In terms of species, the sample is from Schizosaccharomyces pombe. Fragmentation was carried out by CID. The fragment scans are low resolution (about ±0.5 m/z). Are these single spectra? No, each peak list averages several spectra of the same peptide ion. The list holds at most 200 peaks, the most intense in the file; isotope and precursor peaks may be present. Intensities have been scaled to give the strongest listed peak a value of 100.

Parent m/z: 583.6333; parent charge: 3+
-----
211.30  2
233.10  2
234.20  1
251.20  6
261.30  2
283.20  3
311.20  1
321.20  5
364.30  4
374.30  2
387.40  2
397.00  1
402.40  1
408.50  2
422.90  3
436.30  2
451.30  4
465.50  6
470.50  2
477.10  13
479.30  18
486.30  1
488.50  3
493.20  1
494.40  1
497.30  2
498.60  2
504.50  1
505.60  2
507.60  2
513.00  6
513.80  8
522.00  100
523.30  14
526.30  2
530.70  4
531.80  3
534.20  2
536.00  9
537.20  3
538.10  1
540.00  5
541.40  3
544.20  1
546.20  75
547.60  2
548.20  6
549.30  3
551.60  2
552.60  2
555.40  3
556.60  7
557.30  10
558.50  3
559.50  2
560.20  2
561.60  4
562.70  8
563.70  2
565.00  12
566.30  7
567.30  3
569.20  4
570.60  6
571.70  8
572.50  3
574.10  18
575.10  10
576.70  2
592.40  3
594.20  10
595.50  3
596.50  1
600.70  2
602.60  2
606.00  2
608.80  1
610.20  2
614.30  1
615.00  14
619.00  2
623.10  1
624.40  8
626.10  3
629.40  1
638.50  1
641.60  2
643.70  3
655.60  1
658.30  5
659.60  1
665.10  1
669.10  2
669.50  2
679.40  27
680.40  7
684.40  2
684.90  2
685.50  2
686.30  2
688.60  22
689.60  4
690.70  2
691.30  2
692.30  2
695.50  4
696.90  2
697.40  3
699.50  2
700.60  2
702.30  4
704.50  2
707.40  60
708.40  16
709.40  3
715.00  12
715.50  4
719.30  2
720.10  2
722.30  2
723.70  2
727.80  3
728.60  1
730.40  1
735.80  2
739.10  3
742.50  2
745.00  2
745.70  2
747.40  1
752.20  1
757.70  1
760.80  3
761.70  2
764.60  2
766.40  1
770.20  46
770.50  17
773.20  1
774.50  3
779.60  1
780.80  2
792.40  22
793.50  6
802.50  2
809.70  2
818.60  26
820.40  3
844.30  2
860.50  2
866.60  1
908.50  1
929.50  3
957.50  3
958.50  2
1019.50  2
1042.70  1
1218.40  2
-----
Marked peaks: y3+ +SSK (321.20), y7+ (679.40), y8+ +I (792.40), y9+ +H (929.50), y10++ +I (522.00), y12++ +AD (615.00), y13++ +F (688.60), y14++ +Y (770.20), y15++ +P (818.60), y15+++ (546.20), b6+ (707.40), b7+ +I (820.40), b8+ +H (957.50), b8++ (479.30), b9++ +I (536.00), b13++ (715.00), y7+ isotope (680.40), b6+ isotope (708.40), y8+ isotope (793.50), b8+ isotope (958.50)
Leading candidate: IPYFADIHISGVDSSK - very high
Mods: none; Chemical formula: C80H121N19O25; Share of listed intensity explained: 52%; Backbone bonds with an ion: 9 of 15